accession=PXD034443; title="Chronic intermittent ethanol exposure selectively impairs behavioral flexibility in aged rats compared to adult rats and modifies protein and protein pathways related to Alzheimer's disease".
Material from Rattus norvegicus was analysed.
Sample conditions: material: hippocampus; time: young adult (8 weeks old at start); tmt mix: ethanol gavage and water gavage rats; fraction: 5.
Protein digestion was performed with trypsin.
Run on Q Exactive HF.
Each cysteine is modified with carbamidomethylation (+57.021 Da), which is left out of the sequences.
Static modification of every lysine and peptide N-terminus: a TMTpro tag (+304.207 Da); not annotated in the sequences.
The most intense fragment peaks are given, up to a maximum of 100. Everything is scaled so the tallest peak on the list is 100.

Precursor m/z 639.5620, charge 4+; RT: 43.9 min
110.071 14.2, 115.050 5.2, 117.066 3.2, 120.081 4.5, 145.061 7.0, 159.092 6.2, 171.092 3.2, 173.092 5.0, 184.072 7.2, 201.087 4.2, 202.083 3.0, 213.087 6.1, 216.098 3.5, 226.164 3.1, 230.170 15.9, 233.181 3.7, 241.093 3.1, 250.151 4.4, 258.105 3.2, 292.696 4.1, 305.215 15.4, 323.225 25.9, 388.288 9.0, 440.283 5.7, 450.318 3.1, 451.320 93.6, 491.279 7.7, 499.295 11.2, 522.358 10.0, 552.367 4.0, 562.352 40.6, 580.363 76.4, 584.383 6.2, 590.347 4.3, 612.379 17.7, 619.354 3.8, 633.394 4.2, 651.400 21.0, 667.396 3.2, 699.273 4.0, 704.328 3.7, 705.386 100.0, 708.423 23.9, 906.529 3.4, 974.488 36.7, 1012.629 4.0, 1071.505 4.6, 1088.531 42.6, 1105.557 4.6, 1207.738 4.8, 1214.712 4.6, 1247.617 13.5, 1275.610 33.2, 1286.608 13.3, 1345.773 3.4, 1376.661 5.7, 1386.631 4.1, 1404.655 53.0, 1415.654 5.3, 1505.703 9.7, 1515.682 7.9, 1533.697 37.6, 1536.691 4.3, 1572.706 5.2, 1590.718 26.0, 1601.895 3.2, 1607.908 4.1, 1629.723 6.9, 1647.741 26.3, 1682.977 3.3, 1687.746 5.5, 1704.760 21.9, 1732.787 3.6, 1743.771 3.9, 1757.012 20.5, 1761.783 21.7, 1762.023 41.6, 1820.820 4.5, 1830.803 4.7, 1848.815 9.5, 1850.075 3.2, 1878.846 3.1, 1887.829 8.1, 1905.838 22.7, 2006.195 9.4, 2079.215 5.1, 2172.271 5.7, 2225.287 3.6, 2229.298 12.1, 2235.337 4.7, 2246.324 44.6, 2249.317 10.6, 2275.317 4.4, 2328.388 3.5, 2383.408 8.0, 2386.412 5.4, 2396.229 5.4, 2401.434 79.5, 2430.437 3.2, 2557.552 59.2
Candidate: REDPGDNWEEGGGGSGAEK
P(correct): 90%
Lower-ranked matches: n/a
Mods: only the fixed ones
Calculated mass: 2554.2181 Da
Precursor error: +0.3 ppm
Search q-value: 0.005
Protein's organism: Rattus norvegicus
Measured neutral mass: 2554.219 Da
Order taken from the database: R1-D3, P4-D6, W8-S15
Fragment assignments: {"b3+": 705.386, "y1+": 451.320, "y2+": 580.363, "b7+": 1088.531, "y2-H2O+": 562.352, "b6+": 974.488, "y4+": 708.423, "y3+": 651.400, "tag ion": 305.215, "b10-NH3+": 1515.682, "int. GGS-H2O": 184.072, "b12-NH3+": 1629.723, "imm. W": 159.092, "b15-NH3+": 1830.803, "b7-NH3+": 1071.505, "y3-H2O+": 633.394, "b9-NH3+": 1386.631, "int. PGDNWE": 699.273, "int. SGA": 216.098, "y1++": 226.164, "int. GGS": 202.083}